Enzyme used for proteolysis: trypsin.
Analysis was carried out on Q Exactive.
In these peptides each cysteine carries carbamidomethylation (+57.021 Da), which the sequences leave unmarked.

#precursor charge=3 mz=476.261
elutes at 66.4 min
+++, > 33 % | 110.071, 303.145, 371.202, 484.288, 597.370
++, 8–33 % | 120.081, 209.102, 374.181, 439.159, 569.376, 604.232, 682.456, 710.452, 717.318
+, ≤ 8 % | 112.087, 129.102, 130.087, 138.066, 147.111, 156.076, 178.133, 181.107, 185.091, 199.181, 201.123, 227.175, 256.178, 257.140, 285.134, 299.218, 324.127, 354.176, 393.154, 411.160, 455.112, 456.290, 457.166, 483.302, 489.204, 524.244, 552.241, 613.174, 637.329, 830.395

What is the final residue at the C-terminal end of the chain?
Phenylalanine [F].

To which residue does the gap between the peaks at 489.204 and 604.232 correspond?
The distance between the peaks is 115.028, which fits the residue mass of aspartate (D), 115.027.

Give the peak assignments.
303.145,y2+ +HF
374.181,y3+ +A
489.204,y4+ +D
604.232,y5+ +D
717.318,y6+ +L
830.395,y7+ +I
256.178,b2+ +RV
371.202,b3+ +D
484.288,b4+ +I
597.370,b5+ +I
710.452,b6+ +I
285.134,y2-H2O+
120.081,b2-NH3++
354.176,b3-NH3+
456.290,a4+
569.376,a5+
682.456,a6+
181.107,internal-AH-CO
199.181,internal-II-CO
209.102,internal-AH
227.175,internal-II
324.127,internal-DAH
439.159,internal-DDAH
110.071,H immonium
112.087,R-NH3 immonium

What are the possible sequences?
RVDIIILDDAHF
Match confidence: confident, 98%

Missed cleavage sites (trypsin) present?
1 altogether: after R1.

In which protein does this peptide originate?
OmpA-like domain-containing protein (HMPREF9195_01566, A0AA87NPI7, Treponema medium), residues 227 to 238.

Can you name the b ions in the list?
b2, b3, b4, b5 and b6.